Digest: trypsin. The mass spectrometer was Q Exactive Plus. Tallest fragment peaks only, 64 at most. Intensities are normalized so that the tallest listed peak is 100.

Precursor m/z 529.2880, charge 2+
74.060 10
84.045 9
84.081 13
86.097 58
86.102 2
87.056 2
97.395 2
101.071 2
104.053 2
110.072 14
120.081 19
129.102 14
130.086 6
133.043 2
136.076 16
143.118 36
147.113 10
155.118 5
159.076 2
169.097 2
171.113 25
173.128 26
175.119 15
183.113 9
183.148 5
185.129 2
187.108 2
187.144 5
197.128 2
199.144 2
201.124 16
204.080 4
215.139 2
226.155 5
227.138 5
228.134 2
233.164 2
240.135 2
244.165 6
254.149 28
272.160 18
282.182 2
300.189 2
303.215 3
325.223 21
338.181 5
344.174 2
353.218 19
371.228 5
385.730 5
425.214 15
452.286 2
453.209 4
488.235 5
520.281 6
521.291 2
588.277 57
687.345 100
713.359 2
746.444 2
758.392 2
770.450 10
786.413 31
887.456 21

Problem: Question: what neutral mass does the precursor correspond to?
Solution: M = (m/z − 1.00728) × 2 = 1056.561 Da.

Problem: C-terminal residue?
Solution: R, arginine.

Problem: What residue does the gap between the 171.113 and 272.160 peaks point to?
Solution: gap=101.047; residue=threonine (T); residue mass=101.048

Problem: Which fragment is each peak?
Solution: [(175.119, "y1"), (338.181, "y2"), (425.214, "y3"), (588.277, "y4"), (687.345, "y5"), (344.174, "y5++"), (786.413, "y6"), (887.456, "y7"), (171.113, "b2"), (272.160, "b3"), (371.228, "b4"), (254.149, "b3-H2O"), (353.218, "b4-H2O"), (452.286, "b5-H2O"), (143.118, "a2"), (244.165, "a3"), (520.281, "p-H2O++"), (173.128, "int. TV-CO"), (183.113, "int. TV-H2O"), (187.144, "int. LT-CO"), (197.128, "int. LT-H2O"), (199.144, "int. VV"), (201.124, "int. TV"), (215.139, "int. LT"), (282.182, "int. TVV-H2O"), (300.189, "int. TVV"), (74.060, "immonium T"), (86.097, "immonium L/I"), (136.076, "immonium Y")]

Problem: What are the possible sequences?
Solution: GLTVVYSYR
Probability correct: 99%
Alternatives: nothing close

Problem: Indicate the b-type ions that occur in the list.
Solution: b2, b3 and b4.

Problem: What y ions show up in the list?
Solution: y1, y2, y3, y4, y5, y6 and y7.

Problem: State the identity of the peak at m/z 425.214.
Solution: That peak, m/z 425.214, is y3: the last 3 residues (SYR), charge 1+.

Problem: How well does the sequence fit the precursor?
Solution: Calculated m/z: 529.2875; error: +1.0 ppm.